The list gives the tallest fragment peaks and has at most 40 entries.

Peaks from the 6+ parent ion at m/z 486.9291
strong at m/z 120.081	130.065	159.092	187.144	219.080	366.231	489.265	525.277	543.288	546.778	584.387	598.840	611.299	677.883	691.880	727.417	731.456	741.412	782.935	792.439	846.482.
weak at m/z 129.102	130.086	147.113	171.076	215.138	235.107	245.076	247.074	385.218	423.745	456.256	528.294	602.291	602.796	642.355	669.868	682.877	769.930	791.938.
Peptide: IRDASVTVRPTWVTIEDMDFPRLAK [near certain, 99%]
Elemental formula: C130H210N36O38S
Cleavages seen: 15 of 24
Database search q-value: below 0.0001
Source protein: Eukaryotic translation initiation factor 3 subunit D (LOC113492047, A0A7E5VA16)
Protein positions: 153-177
Precursor neutral mass: 2915.531 Da
Order not shown by the fragments: I1-D3, T7-T11, P21-A24
Assignments:
mz,ion
147.113,y1
584.387,y5
731.456,y6
366.231,y6++
846.482,y7
423.745,y7++
489.265,y8++
546.778,y9++
611.299,y10++
385.218,b3
456.256,b4
543.288,b5
642.355,b6
598.840,b11++
691.880,b12++
741.412,b13++
791.938,b14++
528.294,b14+++
129.102,y1-H2O
130.086,y1-NH3
602.291,y10-H2O++
525.277,b5-H2O
682.877,b12-H2O++
782.935,b14-H2O++
187.144,TI-CO internal
215.138,TI internal
219.080,DM-CO internal
245.076,ED internal
247.074,DM internal
120.081,F immonium
159.092,W immonium
602.796,y10-H2O++ M+1
792.439,b14++ M+1

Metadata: Species of origin: Trichoplusia ni. The sample: strain: High Five cells; material: purified recombinant human UBR4/KCMF1/CALM1 complex with copurified insect proteins; extract: HisTrap affinity and size-exclusion purification. Digestion enzyme: trypsin. Acquisition details: instrument Orbitrap Exploris 480, fragmentation HCD.